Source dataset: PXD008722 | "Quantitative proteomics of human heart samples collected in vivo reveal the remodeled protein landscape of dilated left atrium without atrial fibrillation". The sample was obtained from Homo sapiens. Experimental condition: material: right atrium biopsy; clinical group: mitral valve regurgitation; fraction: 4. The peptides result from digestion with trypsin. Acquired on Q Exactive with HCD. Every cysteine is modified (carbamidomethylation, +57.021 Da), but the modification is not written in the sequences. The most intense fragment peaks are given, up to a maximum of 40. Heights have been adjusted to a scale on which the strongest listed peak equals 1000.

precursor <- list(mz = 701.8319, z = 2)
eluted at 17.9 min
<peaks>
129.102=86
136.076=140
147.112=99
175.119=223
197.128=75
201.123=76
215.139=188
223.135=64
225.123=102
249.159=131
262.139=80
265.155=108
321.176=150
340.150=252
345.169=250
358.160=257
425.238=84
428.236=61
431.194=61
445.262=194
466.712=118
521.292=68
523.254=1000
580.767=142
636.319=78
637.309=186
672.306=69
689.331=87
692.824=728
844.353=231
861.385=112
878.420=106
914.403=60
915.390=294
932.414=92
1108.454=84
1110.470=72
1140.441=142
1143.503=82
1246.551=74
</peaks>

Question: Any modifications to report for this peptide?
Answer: No, nothing to report.

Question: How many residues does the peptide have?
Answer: Residue count: 12.

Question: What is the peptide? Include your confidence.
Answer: {"ELDIAGDEDNRR": "high"}

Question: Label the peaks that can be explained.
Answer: 523.254 (y9++); 692.824 (precursor-H2O++); 915.390 (y8-NH3); 358.160 (b3); 340.150 (b3-H2O); 844.353 (y7-NH3); 175.119 (y1); 445.262 (y3); 215.139 (a2); 637.309 (y11++); 580.767 (y10++); 466.712 (y8++); 861.385 (y7); 225.123 (b2-H2O); 932.414 (y8); 689.331 (y5); 1143.503 (y10-NH3); 672.306 (y5-NH3); 428.236 (y3-NH3); 431.194 (y7++); 914.403 (y8-H2O)

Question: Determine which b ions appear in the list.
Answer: b3.